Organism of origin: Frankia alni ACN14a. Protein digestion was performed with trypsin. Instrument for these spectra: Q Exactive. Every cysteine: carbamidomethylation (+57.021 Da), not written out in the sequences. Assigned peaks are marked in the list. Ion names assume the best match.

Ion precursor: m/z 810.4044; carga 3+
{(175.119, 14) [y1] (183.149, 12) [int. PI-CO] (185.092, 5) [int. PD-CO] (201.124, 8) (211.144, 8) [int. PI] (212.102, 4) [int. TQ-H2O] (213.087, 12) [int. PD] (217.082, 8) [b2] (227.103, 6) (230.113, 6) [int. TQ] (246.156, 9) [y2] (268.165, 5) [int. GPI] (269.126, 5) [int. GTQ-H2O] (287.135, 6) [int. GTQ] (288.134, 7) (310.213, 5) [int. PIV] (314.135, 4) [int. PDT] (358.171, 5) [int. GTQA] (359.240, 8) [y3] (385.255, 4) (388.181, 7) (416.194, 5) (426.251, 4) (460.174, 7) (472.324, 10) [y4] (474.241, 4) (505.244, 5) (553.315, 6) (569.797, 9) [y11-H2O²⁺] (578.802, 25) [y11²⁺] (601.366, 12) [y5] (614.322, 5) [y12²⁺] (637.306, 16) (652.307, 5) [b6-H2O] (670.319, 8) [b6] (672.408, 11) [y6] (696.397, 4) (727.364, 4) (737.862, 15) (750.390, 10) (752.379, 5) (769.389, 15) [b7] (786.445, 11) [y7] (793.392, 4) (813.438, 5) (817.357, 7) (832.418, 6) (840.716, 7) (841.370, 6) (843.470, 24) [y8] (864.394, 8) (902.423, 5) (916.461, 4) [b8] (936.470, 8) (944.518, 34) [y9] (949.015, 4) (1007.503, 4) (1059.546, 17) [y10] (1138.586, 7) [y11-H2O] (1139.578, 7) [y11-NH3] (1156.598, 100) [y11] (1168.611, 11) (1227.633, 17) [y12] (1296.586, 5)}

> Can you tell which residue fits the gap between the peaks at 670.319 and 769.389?
Here the gap is 99.070, a match for valine (V) with its residue mass of 99.068.

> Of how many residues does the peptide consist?
Number of residues: 23.

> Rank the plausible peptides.
1. TDWGPIVFGTQAPDTGNAEIIAR, firm

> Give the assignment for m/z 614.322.
The peak at m/z 614.322 belongs to y12²⁺, i.e. the last 12 residues (APDTGNAEIIAR), charge 2+.

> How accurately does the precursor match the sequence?
theoretical_mz=810.4080; error=-4.5 ppm.